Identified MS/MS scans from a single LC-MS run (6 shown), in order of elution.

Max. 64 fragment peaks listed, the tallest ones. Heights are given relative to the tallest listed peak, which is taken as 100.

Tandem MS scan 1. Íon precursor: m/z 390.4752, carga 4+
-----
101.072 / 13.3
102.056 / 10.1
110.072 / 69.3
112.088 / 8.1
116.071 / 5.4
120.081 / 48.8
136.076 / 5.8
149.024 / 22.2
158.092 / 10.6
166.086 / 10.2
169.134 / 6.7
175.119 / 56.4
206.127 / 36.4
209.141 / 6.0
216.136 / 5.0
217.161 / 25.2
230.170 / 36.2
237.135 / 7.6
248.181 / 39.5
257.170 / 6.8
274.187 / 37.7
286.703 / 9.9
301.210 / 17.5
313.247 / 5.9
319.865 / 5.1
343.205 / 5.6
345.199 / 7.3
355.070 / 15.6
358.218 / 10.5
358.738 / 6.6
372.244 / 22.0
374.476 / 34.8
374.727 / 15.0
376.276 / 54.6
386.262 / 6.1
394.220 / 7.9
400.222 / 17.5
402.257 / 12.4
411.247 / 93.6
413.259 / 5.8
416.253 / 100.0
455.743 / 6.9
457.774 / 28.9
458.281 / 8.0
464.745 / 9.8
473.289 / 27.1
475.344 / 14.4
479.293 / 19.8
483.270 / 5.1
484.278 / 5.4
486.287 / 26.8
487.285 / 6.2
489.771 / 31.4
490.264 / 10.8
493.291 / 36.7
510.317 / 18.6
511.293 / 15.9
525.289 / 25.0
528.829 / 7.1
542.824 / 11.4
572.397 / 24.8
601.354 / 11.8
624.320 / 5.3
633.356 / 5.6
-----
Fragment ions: 175.12 (y1 +R); 274.19 (y2 +V); 411.25 (y3 +H); 206.13 (y3^2+); 510.32 (y4 +V); 358.74 (b2^2+ +[TMT6plex]-K[TMT6plex]E); 416.25 (b3^2+ +D); 489.77 (b4^2+ +M[Oxidation]); 525.29 (b5^2+ +A); 158.09 (y1-NH3); 394.22 (y3-NH3); 493.29 (y4-NH3); 374.48 (parent-CH4SO^4+); 209.14 (VH-CO internal); 237.14 (VH internal); 102.06 (immonium E); 110.07 (immonium H); 112.09 (immonium R-NH3); 230.17 (whole tag); 374.73 (parent-CH4SO^4+ 13C)
Sequence: [TMT6plex]-K[TMT6plex]EDM[Oxidation]AVHVR - confident
Cleavages seen: 7 of 8
Observed mass: 1557.872 Da

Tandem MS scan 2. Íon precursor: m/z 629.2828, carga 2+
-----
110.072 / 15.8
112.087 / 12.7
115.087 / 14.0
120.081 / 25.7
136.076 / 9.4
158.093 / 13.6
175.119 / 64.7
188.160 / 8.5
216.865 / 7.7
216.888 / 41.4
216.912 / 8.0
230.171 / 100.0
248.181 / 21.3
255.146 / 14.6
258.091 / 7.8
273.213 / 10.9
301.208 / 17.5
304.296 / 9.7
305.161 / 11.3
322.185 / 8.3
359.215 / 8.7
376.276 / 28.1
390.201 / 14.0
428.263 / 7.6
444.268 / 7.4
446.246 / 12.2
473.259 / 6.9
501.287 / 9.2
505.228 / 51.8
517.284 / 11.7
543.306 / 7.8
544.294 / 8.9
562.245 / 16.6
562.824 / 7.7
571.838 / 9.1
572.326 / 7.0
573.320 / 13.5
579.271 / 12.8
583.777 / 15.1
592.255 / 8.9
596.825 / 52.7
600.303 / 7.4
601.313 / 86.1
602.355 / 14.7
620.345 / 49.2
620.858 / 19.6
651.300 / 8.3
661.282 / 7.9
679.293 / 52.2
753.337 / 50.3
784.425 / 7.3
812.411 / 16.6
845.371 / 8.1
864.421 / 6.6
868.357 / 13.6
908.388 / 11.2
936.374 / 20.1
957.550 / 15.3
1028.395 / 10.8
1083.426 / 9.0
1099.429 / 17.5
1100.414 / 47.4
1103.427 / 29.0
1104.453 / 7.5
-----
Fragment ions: 175.12 (y1 +R); 322.19 (y2 +F); 579.27 (y4 +PC[Carbamidomethyl]); 753.34 (y6 +SS); 868.36 (y7 +D); 390.20 (b1 +[TMT6plex]-C[Carbamidomethyl]); 505.23 (b2 +D); 592.26 (b3 +S); 679.29 (b4 +S); 936.37 (b6 +PC[Carbamidomethyl]); 158.09 (y1-NH3); 305.16 (y2-NH3); 562.25 (y4-NH3); 661.28 (b4-H2O); 651.30 (a4); 112.09 (immonium R-NH3); 120.08 (immonium F); 230.17 (whole tag)
Sequence: [TMT6plex]-C[Carbamidomethyl]DSSPC[Carbamidomethyl]FR - confident
Cleavages seen: 6 of 7
Protein's organism: Rattus norvegicus
Observed mass: 1256.551 Da

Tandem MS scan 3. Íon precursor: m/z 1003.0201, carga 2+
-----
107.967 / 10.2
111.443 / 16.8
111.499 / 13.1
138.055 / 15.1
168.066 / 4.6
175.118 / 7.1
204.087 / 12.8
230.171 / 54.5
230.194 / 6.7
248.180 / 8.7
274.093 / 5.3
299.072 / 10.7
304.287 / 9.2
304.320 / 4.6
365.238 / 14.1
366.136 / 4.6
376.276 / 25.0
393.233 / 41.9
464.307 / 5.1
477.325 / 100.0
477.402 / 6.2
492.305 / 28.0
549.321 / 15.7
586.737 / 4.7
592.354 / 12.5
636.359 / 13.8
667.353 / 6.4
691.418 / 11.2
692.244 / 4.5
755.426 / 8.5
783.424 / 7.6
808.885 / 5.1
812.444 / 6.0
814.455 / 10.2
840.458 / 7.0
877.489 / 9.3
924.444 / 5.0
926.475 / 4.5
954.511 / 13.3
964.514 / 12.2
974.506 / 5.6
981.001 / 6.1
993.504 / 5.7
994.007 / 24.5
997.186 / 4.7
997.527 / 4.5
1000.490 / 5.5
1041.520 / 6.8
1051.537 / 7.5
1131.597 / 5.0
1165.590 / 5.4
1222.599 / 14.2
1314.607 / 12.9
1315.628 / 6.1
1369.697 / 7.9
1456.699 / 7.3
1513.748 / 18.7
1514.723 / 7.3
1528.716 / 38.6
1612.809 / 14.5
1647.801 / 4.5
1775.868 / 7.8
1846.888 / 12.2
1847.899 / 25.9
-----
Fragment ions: 376.28 (y1 +K[TMT6plex]); 477.33 (y2 +T); 592.35 (y3 +D); 691.42 (y4 +V); 877.49 (y6 +GE); 964.51 (y7 +S); 1051.54 (y8 +S); 1165.59 (y9 +N); 1222.60 (y10 +G); 1369.70 (y11 +F); 1456.70 (y12 +S); 1513.75 (y13 +G); 1612.81 (y14 +V); 393.23 (b1 +[TMT6plex]-Y); 492.31 (b2 +V); 549.32 (b3 +G); 636.36 (b4 +S); 783.42 (b5 +F); 840.46 (b6 +G); 1041.52 (b8 +NS); 1314.61 (b11 +SGE); 1528.72 (b13 +VD); 365.24 (a1); 464.31 (a2); 755.43 (a5); 994.01 (parent-H2O^2+); 230.17 (whole tag)
Sequence: [TMT6plex]-YVGSFGNSSGEVDTK[TMT6plex] - confident
Cleavages seen: 13 of 14
Protein's organism: Rattus norvegicus
Observed mass: 2004.026 Da

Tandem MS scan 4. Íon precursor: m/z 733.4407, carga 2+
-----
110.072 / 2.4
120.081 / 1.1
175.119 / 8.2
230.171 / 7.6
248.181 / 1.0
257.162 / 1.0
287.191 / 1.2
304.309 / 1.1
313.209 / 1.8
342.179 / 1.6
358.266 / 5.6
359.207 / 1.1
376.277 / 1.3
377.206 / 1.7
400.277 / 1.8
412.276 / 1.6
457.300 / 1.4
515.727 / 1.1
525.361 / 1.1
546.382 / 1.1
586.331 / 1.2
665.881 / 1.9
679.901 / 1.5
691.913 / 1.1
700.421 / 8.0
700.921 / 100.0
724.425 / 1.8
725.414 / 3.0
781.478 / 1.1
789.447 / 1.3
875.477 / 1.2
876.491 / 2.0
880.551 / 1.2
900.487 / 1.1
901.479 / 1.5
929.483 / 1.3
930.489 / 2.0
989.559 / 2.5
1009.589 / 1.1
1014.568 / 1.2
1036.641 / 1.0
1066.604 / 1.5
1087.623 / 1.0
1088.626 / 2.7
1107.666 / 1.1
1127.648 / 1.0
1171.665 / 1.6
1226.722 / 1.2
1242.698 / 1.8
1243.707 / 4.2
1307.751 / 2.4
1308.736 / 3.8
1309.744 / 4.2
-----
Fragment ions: 175.12 (y1 +R); 359.21 (y3 +PS); 586.33 (y6 +GVA); 1009.59 (y10); 1066.60 (y11 +G); 287.19 (b1 +[TMT6plex]-G); 400.28 (b2 +L); 457.30 (b3 +G); 781.48 (b6 +PNL); 880.55 (b7 +V); 1036.64 (b9 +GV); 1107.67 (b10 +A); 342.18 (y3-NH3); 724.43 (parent-H2O^2+); 230.17 (whole tag)
Sequence: [TMT6plex]-GLGPNLVGVAPSR - fairly confident
Cleavages seen: 8 of 12
Observed mass: 1464.867 Da

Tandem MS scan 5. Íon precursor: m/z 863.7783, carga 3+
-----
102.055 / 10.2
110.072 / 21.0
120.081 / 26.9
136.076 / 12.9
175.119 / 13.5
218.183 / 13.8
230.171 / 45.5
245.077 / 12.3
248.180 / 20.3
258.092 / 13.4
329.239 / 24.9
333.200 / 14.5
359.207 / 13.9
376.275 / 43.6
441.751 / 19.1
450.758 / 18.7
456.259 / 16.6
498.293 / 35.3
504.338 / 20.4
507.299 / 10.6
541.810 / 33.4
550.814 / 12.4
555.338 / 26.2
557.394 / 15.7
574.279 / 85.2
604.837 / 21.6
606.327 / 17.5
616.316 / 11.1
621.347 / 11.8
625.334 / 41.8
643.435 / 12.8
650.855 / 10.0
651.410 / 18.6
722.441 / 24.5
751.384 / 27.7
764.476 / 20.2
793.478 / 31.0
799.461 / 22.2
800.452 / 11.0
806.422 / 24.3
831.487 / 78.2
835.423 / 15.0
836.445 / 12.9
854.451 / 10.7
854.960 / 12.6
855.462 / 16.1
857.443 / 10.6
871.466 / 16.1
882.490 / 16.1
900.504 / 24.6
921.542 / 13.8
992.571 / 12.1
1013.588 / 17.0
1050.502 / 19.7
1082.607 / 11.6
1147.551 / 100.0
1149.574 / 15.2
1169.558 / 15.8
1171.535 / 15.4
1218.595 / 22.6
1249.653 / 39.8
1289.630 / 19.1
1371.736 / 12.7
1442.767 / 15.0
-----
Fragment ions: 175.12 (y1 +R); 359.21 (y3 +PS); 456.26 (y4 +P); 751.38 (y7 +HSA); 1050.50 (y10 +PSD); 1147.55 (y11 +P); 574.28 (y11^2+); 1218.60 (y12 +A); 1289.63 (y13 +A); 329.24 (b1 +[TMT6plex]-V); 555.34 (b3 +PE); 799.46 (b5 +PF); 900.50 (b6 +T); 1013.59 (b7 +L); 1371.74 (b11); 1442.77 (b12 +A); 882.49 (b6-H2O); 1082.61 (b8-H2O); 102.06 (immonium E); 110.07 (immonium H); 120.08 (immonium F); 230.17 (whole tag)
Sequence: [TMT6plex]-VPEPFTLSEAAAPPSDHSAPPSR - confident
Cleavages seen: 13 of 22
Protein's organism: Rattus norvegicus
Observed mass: 2588.313 Da

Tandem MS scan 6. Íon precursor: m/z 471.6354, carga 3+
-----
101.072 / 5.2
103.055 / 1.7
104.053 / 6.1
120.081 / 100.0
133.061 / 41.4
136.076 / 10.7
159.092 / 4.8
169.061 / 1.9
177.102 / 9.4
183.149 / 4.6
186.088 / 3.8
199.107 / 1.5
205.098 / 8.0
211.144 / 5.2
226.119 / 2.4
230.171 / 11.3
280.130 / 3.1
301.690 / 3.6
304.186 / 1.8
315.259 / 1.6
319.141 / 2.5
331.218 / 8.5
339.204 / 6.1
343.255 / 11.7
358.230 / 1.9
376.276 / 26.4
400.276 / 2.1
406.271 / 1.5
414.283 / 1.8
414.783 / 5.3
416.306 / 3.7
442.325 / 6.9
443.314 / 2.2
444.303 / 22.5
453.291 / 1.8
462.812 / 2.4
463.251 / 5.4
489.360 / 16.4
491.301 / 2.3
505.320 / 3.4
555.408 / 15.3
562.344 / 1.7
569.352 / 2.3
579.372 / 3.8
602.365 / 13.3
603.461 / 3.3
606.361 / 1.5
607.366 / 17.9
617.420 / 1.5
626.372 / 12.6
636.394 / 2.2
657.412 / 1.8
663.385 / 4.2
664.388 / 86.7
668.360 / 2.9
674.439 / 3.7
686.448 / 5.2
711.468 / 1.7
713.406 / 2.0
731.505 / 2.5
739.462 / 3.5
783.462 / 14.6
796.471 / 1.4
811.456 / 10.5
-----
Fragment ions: 376.28 (y1 +K[TMT6plex]); 489.36 (y2 +L); 617.42 (y3 +Q); 674.44 (y4 +G); 343.26 (b1 +[TMT6plex]-L); 569.35 (b3 +PE); 626.37 (b4 +G); 739.46 (b5 +I); 796.47 (b6 +G); 657.41 (y4-NH3); 315.26 (a1); 101.07 (immonium Q); 230.17 (whole tag)
Sequence: [TMT6plex]-LPEGIGQLK[TMT6plex] - fairly confident
Cleavages seen: 7 of 8
Observed mass: 1411.884 Da
Looks chimeric with: [TMT6plex]-TLYGFGG, charge 2, m/z 472.26; its peaks: 133.06 (y2); 280.13 (y3); 444.30 (b2); 607.37 (b3); 664.39 (b4); 811.46 (b5)

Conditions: Organism: Rattus norvegicus. Sample conditions: material: adenohypophysis; multiplexed conditions: negative control and GnRH (gonadorelin) treated. Proteins were proteolysed with trypsin. Fragmentation was carried out by HCD, with Q Exactive HF as the instrument.